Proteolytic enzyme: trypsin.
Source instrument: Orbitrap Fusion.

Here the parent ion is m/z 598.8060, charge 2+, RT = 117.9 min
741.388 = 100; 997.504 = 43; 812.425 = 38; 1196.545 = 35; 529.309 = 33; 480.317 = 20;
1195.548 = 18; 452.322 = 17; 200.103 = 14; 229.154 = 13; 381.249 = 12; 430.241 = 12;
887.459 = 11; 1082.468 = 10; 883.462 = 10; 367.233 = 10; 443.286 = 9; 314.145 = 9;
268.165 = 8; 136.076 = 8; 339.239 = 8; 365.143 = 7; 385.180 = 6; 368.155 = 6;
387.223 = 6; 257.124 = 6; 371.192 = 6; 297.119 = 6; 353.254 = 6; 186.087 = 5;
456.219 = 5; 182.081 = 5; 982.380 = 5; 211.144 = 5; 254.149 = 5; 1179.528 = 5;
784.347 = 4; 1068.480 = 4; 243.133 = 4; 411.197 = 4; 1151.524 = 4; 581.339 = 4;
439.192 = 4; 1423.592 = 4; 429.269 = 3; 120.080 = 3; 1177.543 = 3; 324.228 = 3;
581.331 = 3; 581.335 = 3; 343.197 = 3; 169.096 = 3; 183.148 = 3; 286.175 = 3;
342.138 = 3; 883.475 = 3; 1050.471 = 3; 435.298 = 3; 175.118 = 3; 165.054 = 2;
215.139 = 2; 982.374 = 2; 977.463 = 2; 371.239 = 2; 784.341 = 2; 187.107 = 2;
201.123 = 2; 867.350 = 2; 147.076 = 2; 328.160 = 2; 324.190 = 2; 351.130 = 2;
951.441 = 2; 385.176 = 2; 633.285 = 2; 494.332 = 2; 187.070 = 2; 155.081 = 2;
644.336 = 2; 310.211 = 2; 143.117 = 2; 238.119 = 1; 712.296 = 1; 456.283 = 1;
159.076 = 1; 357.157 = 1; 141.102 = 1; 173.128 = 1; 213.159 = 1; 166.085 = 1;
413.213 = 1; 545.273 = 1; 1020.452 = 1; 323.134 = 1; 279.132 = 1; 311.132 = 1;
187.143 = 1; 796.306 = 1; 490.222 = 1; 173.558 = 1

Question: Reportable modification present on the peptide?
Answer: No, none.

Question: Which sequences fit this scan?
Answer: AQNAAPDVPASR
Probability: 99%

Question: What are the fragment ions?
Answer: 741.388: y7, 997.504: y10, 812.425: y8, 529.309: y5, 200.103: b2, 430.241: y4, 883.462: y9, 314.145: b3, 268.165: int VPA, 385.180: b4, 368.155: b4-NH3, 257.124: int NAA, 297.119: b3-NH3, 186.087: int NA, 456.219: b5, 439.192: b5-NH3, 169.096: int AP, 175.118: y1, 644.336: y6, 159.076: int AS, 141.102: int AP-CO, 413.213: y4-NH3

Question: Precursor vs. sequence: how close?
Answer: The deviation from the calculated m/z of 598.8046 is +2.4 ppm.

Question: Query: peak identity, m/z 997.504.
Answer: Ion: y10. m/z: 997.504. Corresponds to the last 10 residues (NAAPDVPASR), charge 1+.

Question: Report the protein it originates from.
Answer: Malate dehydrogenase (CYJ22_08380, A0A2I1HYR1), residues 140 to 151 (not unique: other genes encoding it, 1).

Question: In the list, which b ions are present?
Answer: b2, b3, b4 and b5.